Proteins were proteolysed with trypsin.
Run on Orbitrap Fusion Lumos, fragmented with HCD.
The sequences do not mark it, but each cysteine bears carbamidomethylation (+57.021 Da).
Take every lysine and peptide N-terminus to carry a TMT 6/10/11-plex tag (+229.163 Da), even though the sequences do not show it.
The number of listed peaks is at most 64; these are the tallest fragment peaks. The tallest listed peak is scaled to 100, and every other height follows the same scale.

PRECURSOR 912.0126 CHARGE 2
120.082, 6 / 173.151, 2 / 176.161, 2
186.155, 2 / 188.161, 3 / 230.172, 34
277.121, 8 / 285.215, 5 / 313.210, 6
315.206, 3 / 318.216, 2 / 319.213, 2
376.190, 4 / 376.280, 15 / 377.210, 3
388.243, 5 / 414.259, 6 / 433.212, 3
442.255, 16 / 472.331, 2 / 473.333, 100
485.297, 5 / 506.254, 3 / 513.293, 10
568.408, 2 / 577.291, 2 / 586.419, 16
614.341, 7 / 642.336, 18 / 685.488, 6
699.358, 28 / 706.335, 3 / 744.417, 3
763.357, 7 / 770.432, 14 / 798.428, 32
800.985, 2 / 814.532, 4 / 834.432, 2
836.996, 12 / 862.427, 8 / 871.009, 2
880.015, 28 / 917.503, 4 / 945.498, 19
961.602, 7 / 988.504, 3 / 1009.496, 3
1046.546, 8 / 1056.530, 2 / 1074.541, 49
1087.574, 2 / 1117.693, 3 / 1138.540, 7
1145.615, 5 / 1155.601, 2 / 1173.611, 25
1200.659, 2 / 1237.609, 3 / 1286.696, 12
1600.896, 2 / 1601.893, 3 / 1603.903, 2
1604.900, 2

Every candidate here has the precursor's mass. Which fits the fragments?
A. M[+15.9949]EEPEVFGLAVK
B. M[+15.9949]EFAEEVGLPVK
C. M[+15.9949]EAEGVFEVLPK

C, M[+15.9949]EAEGVFEVLPK. Tally of matched b and y ions: 3 for A, 5 for B and 16 for C.

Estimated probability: 99%
Peak labels:
376.280 y1
473.333 y2
586.419 y3
685.488 y4
814.532 y5
961.602 y6
1117.693 y8
377.210 b1
506.254 b2
577.291 b3
706.335 b4
763.357 b5
862.427 b6
1009.496 b7
1138.540 b8
1237.609 b9
568.408 y3-H2O
442.255 b2-CH4SO
513.293 b3-CH4SO
642.336 b4-CH4SO
699.358 b5-CH4SO
798.428 b6-CH4SO
945.498 b7-CH4SO
1074.541 b8-CH4SO
1173.611 b9-CH4SO
1286.696 b10-CH4SO
834.432 a6
880.015 p-CH4SO 2+
376.190 internal-VFE
433.212 internal-EGVF
120.082 imm(F)
230.172 cleaved tag